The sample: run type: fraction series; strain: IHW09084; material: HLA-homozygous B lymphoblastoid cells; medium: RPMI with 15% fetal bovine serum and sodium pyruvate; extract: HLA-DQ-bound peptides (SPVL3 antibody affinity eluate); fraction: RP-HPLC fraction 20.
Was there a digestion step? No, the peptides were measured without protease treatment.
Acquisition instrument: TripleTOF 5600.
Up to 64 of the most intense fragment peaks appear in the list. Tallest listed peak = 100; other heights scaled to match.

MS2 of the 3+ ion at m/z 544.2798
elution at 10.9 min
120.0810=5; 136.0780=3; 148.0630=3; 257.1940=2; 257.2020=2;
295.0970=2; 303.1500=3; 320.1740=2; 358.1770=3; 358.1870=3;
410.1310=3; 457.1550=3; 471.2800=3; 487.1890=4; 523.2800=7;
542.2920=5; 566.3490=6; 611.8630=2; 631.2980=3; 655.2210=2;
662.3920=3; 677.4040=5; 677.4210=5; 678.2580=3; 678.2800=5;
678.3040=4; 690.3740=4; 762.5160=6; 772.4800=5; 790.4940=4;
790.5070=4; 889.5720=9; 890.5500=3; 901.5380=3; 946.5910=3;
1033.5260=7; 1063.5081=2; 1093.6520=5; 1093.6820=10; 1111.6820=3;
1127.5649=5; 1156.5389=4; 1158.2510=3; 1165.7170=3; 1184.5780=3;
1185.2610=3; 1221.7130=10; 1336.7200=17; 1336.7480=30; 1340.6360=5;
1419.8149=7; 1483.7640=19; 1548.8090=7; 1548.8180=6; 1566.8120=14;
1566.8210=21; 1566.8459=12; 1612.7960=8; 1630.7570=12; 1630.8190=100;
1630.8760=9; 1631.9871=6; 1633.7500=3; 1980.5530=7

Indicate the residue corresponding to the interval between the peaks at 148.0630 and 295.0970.
The match is methionine (M) with oxidation: gap 147.0340, residue mass 147.0354.

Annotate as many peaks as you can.
imm. F 120.0810 | imm. Y 136.0780 | y1 148.0630 | y2 295.0970 | b2-NH3 303.1500 | b2 320.1740 | b5 677.4040 | y6-CH4SO 678.2800 | b6-H2O 772.4800 | b6 790.4940 | b7 889.5720 | b8 946.5910 | b9 1093.6520 | b10 1221.7130 | b11 1336.7480 | b12 1483.7640

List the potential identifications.
YRKTKLVGFQDM[+15.9949]E
Certainty: confident
Next best: -